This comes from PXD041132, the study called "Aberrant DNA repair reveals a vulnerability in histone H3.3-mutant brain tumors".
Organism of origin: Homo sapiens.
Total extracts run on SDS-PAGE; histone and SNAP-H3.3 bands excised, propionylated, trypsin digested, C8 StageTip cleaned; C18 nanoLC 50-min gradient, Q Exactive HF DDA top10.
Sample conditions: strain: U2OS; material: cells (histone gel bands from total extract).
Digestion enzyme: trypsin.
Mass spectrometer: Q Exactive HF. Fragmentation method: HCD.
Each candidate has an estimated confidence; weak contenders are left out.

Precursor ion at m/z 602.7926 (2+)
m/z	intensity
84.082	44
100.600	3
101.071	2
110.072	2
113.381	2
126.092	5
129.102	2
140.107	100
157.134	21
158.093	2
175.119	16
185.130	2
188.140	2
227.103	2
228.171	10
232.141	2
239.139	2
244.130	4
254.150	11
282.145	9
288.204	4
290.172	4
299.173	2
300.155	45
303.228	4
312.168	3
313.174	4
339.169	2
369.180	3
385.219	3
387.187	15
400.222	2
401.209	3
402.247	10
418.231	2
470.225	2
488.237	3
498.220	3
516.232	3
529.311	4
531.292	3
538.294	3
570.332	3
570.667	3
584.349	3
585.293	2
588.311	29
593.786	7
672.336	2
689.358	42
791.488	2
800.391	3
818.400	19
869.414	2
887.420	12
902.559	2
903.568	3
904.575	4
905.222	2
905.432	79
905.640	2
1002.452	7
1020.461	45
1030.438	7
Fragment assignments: y1 175.119 | y2 288.204 | y3 402.247 | y4 531.292 | y5 588.311 | y6 689.358 | y7 818.400 | y8 905.432 | y9 1020.461 | b2 300.155 | b3 387.187 | b4 516.232 | y1-NH3 158.093 | y3-NH3 385.219 | y6-NH3 672.336 | y7-H2O 800.391 | y8-H2O 887.420 | y9-H2O 1002.452 | b2-H2O 282.145 | b3-H2O 369.180 | b4-H2O 498.220 | a1 157.134 | a4 488.237 | p-H2O²⁺ 593.786
ID: K[Propionyl]DSETGENIR (prob. 85%)
Mods: propionylation on K1; Molecular formula: C48H81N15O21; Calculated mass: 1203.5731 Da; Precursor error: -2.1 ppm; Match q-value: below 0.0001; Protein: Stress-70 protein, mitochondrial (HSPA9, P38646); Measured neutral mass: 1203.571 Da